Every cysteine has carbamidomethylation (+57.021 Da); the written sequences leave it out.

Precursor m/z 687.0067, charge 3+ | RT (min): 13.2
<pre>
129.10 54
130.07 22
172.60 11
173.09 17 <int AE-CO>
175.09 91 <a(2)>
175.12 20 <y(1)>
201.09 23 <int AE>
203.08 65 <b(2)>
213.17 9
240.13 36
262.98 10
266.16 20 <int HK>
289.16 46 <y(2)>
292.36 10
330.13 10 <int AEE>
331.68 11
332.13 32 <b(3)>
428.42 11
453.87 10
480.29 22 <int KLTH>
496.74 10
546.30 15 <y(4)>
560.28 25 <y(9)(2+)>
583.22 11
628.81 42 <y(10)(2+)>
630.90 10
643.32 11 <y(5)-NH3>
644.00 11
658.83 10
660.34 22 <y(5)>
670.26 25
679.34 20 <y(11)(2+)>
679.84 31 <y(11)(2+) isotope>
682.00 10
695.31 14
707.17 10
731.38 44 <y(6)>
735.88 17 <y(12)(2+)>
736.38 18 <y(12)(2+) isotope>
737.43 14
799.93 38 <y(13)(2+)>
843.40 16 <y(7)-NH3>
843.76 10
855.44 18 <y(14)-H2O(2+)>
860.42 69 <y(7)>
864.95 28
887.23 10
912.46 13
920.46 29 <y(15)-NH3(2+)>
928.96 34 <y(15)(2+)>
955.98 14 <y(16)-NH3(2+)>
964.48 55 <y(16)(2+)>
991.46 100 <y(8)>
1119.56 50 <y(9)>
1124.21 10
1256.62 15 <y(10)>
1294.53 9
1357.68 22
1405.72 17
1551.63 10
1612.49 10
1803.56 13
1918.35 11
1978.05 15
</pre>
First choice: MAEEKLTHKMEANKENR [secure]
Formula: C84H143N27O29S2
Monoisotopic mass: 2057.9986 Da
Precursor error: -0.2 ppm
Source protein: Stathmin (STMN1, P16949)
Protein's organism: Homo sapiens

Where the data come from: Source organism: Homo sapiens. Sample details: clinical group: histologically normal; time: fetal; material: ovary; extract: basic reversed-phase peptide fractionation; method: basic reversed-phase fractionation, LTQ Orbitrap Elite; fraction: 19. Protein cleavage by trypsin. MS2 fragmentation method: HCD.